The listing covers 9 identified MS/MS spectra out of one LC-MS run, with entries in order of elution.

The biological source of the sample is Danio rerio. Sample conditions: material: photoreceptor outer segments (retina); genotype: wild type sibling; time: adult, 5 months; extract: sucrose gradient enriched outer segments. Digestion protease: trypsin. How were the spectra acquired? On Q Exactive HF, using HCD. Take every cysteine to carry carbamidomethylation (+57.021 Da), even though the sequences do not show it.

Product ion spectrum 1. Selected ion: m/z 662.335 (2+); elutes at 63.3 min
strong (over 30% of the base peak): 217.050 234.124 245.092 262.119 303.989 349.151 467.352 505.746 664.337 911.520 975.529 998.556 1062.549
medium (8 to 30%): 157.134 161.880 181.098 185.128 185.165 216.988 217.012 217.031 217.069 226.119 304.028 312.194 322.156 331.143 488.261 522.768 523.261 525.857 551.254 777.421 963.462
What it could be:
1) NFSPTLIADM[+15.9949]AK	0.90
Modified residues: oxidation on M10 | Monoisotopic mass: 1322.6540 Da | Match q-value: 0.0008 | Protein's organism: Danio rerio | Observed mass: 1322.655 Da
Ions assigned: 551.254 y5 | 664.337 y6 | 777.421 y7 | 975.529 y9 | 488.261 y9++ | 1062.549 y10 | 262.119 b2 | 349.151 b3 | 911.520 y9-CH4SO | 998.556 y10-CH4SO | 522.768 y10-H2O++ | 523.261 y10-NH3++ | 245.092 b2-NH3 | 331.143 b3-H2O | 234.124 a2 | 157.134 int. IA-CO | 185.128 int. IA | 312.194 int. PTL

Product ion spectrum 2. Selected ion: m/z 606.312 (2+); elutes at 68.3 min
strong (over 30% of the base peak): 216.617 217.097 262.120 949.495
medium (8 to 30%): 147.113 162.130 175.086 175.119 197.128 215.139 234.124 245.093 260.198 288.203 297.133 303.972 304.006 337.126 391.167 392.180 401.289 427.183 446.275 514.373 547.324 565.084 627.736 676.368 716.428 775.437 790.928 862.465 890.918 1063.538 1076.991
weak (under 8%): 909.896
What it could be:
1) FNSSVETWIK via the M+1 peak	0.99
Modified residues: none | Monoisotopic mass: 1209.6030 Da | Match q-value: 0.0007 | Protein's organism: Danio rerio | Observed mass: 1210.609 Da (M+1 peak)
Ions assigned: 147.113 y1 | 260.198 y2 | 446.275 y3 | 547.324 y4 | 676.368 y5 | 775.437 y6 | 862.465 y7 | 949.495 y8 | 1063.538 y9 | 262.120 b2 | 245.093 b2-NH3 | 234.124 a2

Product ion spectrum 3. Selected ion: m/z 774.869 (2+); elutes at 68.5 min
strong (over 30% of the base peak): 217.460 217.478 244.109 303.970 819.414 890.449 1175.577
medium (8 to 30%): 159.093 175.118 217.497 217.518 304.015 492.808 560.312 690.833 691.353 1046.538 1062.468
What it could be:
1) GWEEGVAQMSLGQR via the M+1 peak	0.99
Modified residues: none | Monoisotopic mass: 1546.7198 Da | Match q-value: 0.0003 | Protein's organism: Danio rerio | Observed mass: 1547.723 Da (M+1 peak)
Ions assigned: 175.118 y1 | 560.312 y5 | 691.353 y6 | 819.414 y7 | 890.449 y8 | 1046.538 y10 | 1175.577 y11 | 244.109 b2 | 159.093 W immonium

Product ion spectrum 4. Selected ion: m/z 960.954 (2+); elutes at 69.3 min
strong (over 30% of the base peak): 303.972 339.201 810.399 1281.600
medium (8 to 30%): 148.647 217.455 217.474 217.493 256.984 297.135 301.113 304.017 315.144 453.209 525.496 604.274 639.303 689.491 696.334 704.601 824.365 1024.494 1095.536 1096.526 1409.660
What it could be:
1) GDQPLQGEATVEELYDR via the M+1 peak	0.99
Modified residues: none | Monoisotopic mass: 1918.8908 Da | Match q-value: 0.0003 | Protein's organism: Danio rerio | Observed mass: 1919.893 Da (M+1 peak)
Ions assigned: 453.209 y3 | 824.365 y6 | 1024.494 y8 | 1095.536 y9 | 1281.600 y11 | 1409.660 y12 | 810.399 y14++ | 301.113 b3 | 639.303 b6 | 696.334 b7 | 1096.526 b11 | 604.274 y10-NH3++ | 339.201 int. QPL

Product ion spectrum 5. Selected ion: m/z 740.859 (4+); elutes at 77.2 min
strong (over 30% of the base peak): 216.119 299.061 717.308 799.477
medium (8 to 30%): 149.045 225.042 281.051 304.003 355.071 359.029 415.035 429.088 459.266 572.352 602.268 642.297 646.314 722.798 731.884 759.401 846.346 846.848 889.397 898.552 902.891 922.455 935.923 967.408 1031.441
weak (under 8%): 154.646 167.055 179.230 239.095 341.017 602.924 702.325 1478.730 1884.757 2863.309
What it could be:
1) RVTDDARENEM[+15.9949]DENLEQVGGIIGNLR via the M+1 peak	0.90
Modified residues: oxidation on M11 | Monoisotopic mass: 2958.4101 Da | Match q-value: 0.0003 | Protein's organism: Danio rerio | Observed mass: 2959.407 Da (M+1 peak)
Ions assigned: 459.266 y4 | 572.352 y5 | 799.477 y8 | 898.552 y9 | 846.346 b14++ | 902.891 b15++ | 602.268 b15+++ | 967.408 b16++ | 1031.441 b17++ | 846.848 b14++ isotope

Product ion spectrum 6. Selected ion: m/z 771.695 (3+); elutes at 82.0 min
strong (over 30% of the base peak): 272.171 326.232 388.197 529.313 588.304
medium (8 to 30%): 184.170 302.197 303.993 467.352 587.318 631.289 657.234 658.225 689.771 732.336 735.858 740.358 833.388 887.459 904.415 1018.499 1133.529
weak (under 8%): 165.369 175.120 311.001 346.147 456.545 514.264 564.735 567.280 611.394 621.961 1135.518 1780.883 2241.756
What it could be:
1) DELRPLYMDFQATTPM[+15.9949]DPR via the M+1 peak	0.99
Modified residues: oxidation on M16 | Monoisotopic mass: 2311.0613 Da | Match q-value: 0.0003 | Protein's organism: Danio rerio | Observed mass: 2312.063 Da (M+1 peak)
Ions assigned: 175.120 y1 | 272.171 y2 | 631.289 y5 | 732.336 y6 | 833.388 y7 | 904.415 y8 | 514.264 b4 | 887.459 b7 | 1018.499 b8 | 1133.529 b9 | 740.358 b12++

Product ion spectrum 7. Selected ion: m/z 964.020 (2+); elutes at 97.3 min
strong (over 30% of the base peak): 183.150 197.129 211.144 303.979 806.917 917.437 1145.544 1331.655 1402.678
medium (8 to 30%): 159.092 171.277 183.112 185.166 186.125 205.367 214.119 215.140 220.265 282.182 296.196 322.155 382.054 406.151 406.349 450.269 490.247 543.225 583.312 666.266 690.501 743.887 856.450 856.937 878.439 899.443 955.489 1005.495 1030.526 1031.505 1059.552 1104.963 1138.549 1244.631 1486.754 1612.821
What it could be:
1) ITVPIASVDIPSGWDVEK via the M+1 peak	0.99
Modified residues: none | Monoisotopic mass: 1925.0146 Da | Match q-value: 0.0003 | Protein's organism: Danio rerio | Observed mass: 1926.025 Da (M+1 peak)
Ions assigned: 490.247 y4 | 917.437 y8 | 1030.526 y9 | 1145.544 y10 | 1244.631 y11 | 1331.655 y12 | 1402.678 y13 | 1612.821 y15 | 806.917 y15++ | 856.450 y16++ | 215.140 b2 | 899.443 y8-H2O | 197.129 b2-H2O | 296.196 b3-H2O | 183.150 int. PI-CO | 211.144 int. PI | 282.182 int. PIA | 583.312 int. PIASVD | 159.092 W immonium

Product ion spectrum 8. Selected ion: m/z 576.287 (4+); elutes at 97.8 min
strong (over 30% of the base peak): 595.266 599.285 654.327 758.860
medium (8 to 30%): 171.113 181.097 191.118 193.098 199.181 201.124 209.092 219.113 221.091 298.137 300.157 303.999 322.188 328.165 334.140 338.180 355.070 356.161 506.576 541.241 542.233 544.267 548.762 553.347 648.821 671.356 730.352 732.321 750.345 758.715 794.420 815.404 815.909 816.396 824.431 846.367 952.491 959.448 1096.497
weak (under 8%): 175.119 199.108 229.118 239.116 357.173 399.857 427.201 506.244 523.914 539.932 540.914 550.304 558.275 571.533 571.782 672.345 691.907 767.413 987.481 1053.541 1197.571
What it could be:
1) QPFADLIGYVTHINHPCYR via the M+1 peak	0.99
Modified residues: only the fixed ones | Monoisotopic mass: 2300.1161 Da | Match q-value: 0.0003 | Protein's organism: Danio rerio | Observed mass: 2301.119 Da (M+1 peak)
Ions assigned: 175.119 y1 | 338.180 y2 | 595.266 y4 | 298.137 y4++ | 732.321 y5 | 846.367 y6 | 959.448 y7 | 1096.497 y8 | 548.762 y8++ | 1197.571 y9 | 599.285 y9++ | 399.857 y9+++ | 648.821 y10++ | 730.352 y11++ | 758.860 y12++ | 506.244 y12+++ | 815.404 y13++ | 672.345 b6 | 750.345 y12-NH3++ | 209.092 b2-NH3 | 356.161 b3-NH3 | 427.201 b4-NH3 | 541.241 b5-H2O | 542.233 b5-NH3 | 654.327 b6-H2O | 767.413 b7-H2O | 824.431 b8-H2O | 987.481 b9-H2O | 571.533 precursor-H2O++++ | 571.782 precursor-NH3++++ | 171.113 int. IG | 191.118 int. FA-CO | 193.098 int. GY-CO | 201.124 int. VT | 219.113 int. FA | 221.091 int. GY | 229.118 int. DL | 239.116 int. TH | 300.157 int. ADL | 334.140 int. FAD | 506.576 y12+++ isotope | 815.909 y13++ isotope

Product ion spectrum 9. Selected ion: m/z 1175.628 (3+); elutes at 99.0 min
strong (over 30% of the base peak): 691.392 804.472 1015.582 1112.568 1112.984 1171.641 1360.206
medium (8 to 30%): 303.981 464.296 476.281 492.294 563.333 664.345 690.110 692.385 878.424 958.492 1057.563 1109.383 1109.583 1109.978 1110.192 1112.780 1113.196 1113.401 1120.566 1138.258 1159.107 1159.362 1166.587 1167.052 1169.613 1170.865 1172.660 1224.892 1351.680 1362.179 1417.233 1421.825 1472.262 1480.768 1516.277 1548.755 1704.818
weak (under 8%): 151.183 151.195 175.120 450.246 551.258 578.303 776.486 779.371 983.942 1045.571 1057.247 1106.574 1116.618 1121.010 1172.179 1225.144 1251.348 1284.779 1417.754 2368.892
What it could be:
1) LIQHAQIPPEDSEIITNMAHLGVPIITDSTLR via the M+2 peak	0.90
Modified residues: none | Monoisotopic mass: 3521.8552 Da | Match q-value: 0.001 | Protein's organism: Danio rerio | Observed mass: 3523.862 Da (M+2 peak)
Ions assigned: 175.120 y1 | 476.281 y4 | 1015.582 y9 | 1421.825 y13 | 1360.206 y25++ | 1480.768 y27++ | 1516.277 y28++ | 492.294 b4 | 563.333 b5 | 691.392 b6 | 804.472 b7 | 1351.680 y25-NH3++ | 1472.262 y27-NH3++ | 464.296 a4 | 450.246 int. IQHA